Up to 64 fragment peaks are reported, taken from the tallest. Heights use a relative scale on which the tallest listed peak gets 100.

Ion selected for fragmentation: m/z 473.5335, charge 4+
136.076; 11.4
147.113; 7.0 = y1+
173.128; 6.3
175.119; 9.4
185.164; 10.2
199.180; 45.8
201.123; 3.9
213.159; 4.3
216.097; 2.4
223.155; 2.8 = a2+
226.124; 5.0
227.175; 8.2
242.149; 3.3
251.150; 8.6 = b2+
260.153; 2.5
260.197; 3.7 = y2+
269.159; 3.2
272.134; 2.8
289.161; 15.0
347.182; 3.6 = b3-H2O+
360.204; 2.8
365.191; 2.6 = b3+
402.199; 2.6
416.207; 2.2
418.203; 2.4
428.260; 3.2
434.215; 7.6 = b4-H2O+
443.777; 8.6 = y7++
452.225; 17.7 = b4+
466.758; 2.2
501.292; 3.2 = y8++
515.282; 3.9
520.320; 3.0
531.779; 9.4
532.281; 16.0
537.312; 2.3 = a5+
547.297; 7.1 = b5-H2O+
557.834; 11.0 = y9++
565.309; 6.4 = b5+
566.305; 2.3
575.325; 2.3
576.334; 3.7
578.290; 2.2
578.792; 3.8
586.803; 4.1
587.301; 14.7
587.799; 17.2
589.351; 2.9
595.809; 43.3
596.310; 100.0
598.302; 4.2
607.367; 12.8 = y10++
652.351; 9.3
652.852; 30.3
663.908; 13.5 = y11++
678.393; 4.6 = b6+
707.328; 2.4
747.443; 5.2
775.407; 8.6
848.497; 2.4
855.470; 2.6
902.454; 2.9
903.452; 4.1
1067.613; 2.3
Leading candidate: HLNSILVLDLRDNKLK 99%
Modified residues: none
Chemical formula: C84H147N25O24
Precursor mass error: -0.1 ppm
Explained intensity: 21%
Backbone bonds with an ion: 10 of 15
Protein match: Leucine-rich repeat-containing protein 40 (LRRC40, Q9H9A6)
Observed mass: 1890.105 Da
Residues the ladder does not order: H1-L2, L10-K14

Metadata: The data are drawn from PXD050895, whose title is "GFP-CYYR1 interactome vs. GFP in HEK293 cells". In terms of species, the sample is from Homo sapiens. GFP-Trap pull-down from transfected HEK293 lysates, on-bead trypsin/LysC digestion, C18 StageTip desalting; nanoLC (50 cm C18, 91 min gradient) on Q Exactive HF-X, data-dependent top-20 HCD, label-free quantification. Recorded for this sample: strain: HEK293; material: cell lysate; extract: GFP-Trap affinity pull-down. The sample was digested using trypsin. Instrument: Q Exactive HF-X; fragmentation: HCD.